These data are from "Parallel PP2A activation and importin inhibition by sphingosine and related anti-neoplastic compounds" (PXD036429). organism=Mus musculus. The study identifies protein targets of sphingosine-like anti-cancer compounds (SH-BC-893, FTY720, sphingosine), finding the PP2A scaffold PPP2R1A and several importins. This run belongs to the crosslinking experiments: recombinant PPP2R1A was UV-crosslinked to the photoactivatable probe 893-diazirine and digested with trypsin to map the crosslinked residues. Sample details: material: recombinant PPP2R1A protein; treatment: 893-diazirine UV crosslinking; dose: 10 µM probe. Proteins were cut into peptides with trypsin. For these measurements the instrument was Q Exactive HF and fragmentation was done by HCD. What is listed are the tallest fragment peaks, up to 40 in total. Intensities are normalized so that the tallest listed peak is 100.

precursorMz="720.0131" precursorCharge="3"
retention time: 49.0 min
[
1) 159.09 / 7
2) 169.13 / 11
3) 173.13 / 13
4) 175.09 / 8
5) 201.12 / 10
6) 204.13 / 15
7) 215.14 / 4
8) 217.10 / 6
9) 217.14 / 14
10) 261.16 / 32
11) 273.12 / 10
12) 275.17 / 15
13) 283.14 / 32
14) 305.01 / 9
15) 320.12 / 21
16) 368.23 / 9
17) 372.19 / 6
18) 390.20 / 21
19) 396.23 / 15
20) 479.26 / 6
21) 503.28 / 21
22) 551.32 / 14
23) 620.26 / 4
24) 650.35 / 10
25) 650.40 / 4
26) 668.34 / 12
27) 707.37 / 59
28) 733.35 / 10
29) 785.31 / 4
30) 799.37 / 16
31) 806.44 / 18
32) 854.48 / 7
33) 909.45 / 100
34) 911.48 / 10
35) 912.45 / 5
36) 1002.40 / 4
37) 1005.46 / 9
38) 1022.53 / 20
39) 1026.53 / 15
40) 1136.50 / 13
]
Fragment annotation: y(2) at 204.13, y(3) at 261.16, y(4) at 390.20, y(5) at 503.28, y(6) at 650.35, y(7) at 707.37, y(8) at 806.44, y(9) at 909.45, y(10) at 1022.53, b(6) at 620.26, b(7) at 733.35, b(10) at 1005.46, b(11) at 1136.50, y(4)-H2O at 372.19, b(3)-H2O at 320.12, int. IT at 215.14, int. IC at 217.10, int. TGN at 273.12, int. PGQ at 283.14, int. PGQI at 396.23
Assignment: SSYPGQITGNMICVGFLEGGK
Probability: 99%
Other contenders: none in contention
Molecular formula: C94H148N24O30S2
Precursor mass error: -2.8 ppm
Share of listed intensity explained: 69%
Bonds covered: 12 of 20
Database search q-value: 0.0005
Protein match: Trypsin (P00761)
Neutral mass: 2157.017 Da
Looks chimeric with: IMNGEADAMSLDGGFVYIAGK/3 at m/z 720.34, with y(3) at 275.17, y(5) at 551.32, y(8) at 854.48, y(10) at 1026.53